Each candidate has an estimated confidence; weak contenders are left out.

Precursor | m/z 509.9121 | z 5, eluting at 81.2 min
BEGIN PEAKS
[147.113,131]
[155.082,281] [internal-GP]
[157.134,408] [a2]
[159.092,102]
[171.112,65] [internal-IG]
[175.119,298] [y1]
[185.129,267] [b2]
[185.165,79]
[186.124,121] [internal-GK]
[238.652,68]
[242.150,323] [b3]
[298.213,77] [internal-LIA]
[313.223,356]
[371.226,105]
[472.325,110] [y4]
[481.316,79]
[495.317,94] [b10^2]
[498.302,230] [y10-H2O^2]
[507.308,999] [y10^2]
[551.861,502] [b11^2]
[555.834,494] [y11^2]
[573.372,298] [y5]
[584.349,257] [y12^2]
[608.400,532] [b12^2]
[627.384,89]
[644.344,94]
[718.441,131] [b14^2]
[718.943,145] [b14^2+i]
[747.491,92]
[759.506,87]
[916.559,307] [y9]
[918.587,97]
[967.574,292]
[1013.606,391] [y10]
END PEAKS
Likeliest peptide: AIGVKPPRGILLYGPPGTGKTLIAR [99%]
PTMs: none
Molecular formula: C118H201N33O29
Precursor mass error: -1.1 ppm
Intensity explained: 79%
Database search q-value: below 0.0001
Observed mass: 2544.524 Da

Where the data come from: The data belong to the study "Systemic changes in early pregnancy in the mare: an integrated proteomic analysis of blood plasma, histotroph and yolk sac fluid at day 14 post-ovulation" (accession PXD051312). The sample was prepared from Equus caballus. The study examines systemic proteome changes in early equine pregnancy by comparing blood plasma from pregnant and non-pregnant Thoroughbred mares at day 14 after ovulation. Plasma results were aligned with proteomes of uterine fluid (histotroph) and conceptus yolk sac fluid from 14-day pregnant mares. The enzyme used for digestion was trypsin. The method of fragmentation was HCD.